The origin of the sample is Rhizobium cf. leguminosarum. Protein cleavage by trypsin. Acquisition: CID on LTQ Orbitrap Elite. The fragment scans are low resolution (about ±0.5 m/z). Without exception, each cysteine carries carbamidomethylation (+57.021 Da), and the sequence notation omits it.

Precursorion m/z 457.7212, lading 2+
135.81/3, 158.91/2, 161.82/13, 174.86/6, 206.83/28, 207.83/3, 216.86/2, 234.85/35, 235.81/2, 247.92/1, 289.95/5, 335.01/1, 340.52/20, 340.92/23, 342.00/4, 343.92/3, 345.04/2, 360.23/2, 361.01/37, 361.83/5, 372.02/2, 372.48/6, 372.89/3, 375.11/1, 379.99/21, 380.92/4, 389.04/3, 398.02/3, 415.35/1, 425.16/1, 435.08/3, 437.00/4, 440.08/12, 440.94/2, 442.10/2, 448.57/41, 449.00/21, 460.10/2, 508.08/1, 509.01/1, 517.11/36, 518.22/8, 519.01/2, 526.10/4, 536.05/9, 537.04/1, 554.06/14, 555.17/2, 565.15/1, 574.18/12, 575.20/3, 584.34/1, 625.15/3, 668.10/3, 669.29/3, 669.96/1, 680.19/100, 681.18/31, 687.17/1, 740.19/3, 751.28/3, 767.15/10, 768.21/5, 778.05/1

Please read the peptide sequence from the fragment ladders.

Given a precursor m/z of 457.7212 and a charge of 2+, the neutral mass equals 913.428 Da.

y-ion series, C-terminus onward, starting at 19.018 (water plus a proton):
y1 174.86: +155.84 = R
y2 289.95: +115.09 = D
y3 361.01: +71.06 = A
y(n) 517.11: +156.10 = a mass that would fit R, or G + V
y(n) 680.19: +163.08 = Y
y(n) 767.15: +86.96 = S
Going from the last y ion to the whole peptide (MH+): 147.29 = F

With a proton (1.007) as the starting point, the b ladder from the N-terminus reads:
b2 234.85: +233.84 = a mass that would fit A + Y, or F + S, or H + P, or M(+15.99) + S
b3 398.02: +163.17 = Y
b(n) 554.06: +156.04 = a mass that would fit R, or G + V
b(n) 625.15: +71.09 = A
b(n) 740.19: +115.04 = D
Subtract the last b ion from the whole peptide (MH+, less water): 156.23 = R

Putting the steps together: FSY[gap 156.04]ADR. This is not a full sequence.

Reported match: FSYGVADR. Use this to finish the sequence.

GV accounts for the 156.04 gap (calc. 156.090).
The peptide's calculated mass is 913.429 Da.

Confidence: 99%
Peak assignments:
ion	m/z
Imm-Y	135.81
y1	174.86
a2	206.83
b2	234.85
y2	289.95
y6++	340.92
y3-NH3	343.92
y3	361.01
y3 M+1	361.83
b3-H2O	379.99
b3-H2O M+1	380.92
b3	398.02
b4-H2O	437.00
prec-H2O++	448.57
y5	517.11
y5 M+1	518.22
a5	526.10
b5-H2O	536.05
b5-H2O M+1	537.04
b5	554.06
b5 M+1	555.17
b6	625.15
y6	680.19
y6 M+1	681.18
b7	740.19
y7	767.15
y7 M+1	768.21